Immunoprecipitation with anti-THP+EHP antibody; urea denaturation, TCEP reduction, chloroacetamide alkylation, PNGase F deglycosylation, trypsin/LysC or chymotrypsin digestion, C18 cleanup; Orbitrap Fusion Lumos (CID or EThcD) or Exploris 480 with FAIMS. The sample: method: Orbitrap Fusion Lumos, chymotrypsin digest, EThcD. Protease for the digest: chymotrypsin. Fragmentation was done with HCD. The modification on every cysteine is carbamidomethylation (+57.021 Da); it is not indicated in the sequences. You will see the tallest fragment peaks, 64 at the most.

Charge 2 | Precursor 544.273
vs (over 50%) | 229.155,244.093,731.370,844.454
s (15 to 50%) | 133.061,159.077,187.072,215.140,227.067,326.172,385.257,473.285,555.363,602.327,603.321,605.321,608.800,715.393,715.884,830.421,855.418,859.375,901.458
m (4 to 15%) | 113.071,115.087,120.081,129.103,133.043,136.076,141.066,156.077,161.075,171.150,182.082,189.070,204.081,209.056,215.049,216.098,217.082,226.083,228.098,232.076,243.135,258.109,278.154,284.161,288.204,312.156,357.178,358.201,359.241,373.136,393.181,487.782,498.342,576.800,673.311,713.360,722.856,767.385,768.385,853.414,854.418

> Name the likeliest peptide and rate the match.
  DQLEENARL (confident)

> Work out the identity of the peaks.
* 844.454 = y(7)+
* 731.370 = y(6)+
* 244.093 = b(2)+
* 602.327 = y(5)+
* 227.067 = b(2)-NH3+
* 473.285 = y(4)+
* 713.360 = y(6)-H2O+
* 226.083 = b(2)-H2O+
* 357.178 = b(3)+
* 216.098 = a(2)+
* 373.136 = EEN internal
* 359.241 = y(3)+
* 288.204 = y(2)+

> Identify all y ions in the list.
y2, y3, y4, y5, y6 and y7.

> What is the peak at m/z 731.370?
It is y(6)+ at m/z 731.370: the last 6 residues (EENARL), charge 1+.

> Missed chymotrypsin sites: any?
Yes: after L3 (1 in all).